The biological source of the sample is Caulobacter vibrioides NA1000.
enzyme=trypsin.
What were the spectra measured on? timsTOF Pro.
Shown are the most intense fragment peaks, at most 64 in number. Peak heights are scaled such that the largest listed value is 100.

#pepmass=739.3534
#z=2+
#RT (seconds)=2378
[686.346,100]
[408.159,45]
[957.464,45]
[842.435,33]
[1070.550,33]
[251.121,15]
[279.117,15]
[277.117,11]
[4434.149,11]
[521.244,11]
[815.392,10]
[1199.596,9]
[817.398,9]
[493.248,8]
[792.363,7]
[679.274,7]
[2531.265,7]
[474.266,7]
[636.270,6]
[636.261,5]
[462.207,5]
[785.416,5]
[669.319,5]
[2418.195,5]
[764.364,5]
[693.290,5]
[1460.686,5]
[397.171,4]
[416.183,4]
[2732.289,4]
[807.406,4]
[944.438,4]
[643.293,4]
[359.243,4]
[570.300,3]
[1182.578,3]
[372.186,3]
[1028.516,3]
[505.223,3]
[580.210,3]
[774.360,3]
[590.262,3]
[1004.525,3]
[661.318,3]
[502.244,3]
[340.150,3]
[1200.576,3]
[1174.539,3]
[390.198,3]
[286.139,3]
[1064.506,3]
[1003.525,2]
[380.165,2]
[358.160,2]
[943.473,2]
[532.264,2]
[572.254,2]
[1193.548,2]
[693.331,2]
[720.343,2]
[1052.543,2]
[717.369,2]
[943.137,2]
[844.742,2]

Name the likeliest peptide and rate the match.
1. MFEIDGVPDDIAR, 0.99

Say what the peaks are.
- 359.243: y3
- 474.266: y4
- 686.346: y6
- 785.416: y7
- 842.435: y8
- 957.464: y9
- 1070.550: y10
- 1199.596: y11
- 279.117: b2
- 408.159: b3
- 521.244: b4
- 636.270: b5
- 693.290: b6
- 792.363: b7
- 669.319: y6-NH3
- 1052.543: y10-H2O
- 1182.578: y11-NH3
- 774.360: b7-H2O
- 251.121: a2
- 380.165: a3
- 493.248: a4
- 764.364: a7
- 277.117: int. FE
- 286.139: int. IDG
- 340.150: int. EID-H2O
- 358.160: int. EID

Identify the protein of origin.
Large ribosomal subunit protein uL16 (rplP, B8H4E1), residues 103 to 115.